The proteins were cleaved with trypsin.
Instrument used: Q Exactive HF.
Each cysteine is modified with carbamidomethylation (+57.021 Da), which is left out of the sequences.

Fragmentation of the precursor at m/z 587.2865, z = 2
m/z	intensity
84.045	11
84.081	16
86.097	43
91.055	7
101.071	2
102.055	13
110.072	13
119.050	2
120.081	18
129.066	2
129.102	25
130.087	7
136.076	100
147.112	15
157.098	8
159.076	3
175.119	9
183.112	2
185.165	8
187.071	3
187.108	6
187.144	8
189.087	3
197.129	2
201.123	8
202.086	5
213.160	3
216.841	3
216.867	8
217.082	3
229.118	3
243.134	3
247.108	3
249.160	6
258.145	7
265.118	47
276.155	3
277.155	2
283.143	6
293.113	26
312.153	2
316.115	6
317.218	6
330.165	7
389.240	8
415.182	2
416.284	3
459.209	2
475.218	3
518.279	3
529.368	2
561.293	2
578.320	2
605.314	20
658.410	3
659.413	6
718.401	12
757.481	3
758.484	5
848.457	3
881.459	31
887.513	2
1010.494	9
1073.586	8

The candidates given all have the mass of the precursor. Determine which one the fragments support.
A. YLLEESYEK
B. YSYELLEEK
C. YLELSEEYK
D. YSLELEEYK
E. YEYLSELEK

(E)
Ion types: b and y; matched: 4 for A, 4 for B, 3 for C, 2 for D and 9 for E.

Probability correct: 0.99
Peak identities:
imm E-H2O: 84.045
imm K-NH3: 84.081
imm L/I: 86.097
imm E: 102.055
y1-H2O: 129.102
y1-NH3: 130.087
imm Y: 136.076
y1: 147.112
int(LS-H2O): 183.112
int(SE-CO): 189.087
int(LS): 201.123
int(SE): 217.082
int(EL): 243.134
int(YL-CO): 249.160
y2-H2O: 258.145
a2: 265.118
y2: 276.155
int(YL): 277.155
b2: 293.113
int(LSE-H2O): 312.153
int(LSE): 330.165
y3: 389.240
int(SELE): 459.209
y4: 518.279
y5: 605.314
y6: 718.401
y7: 881.459
y8: 1010.494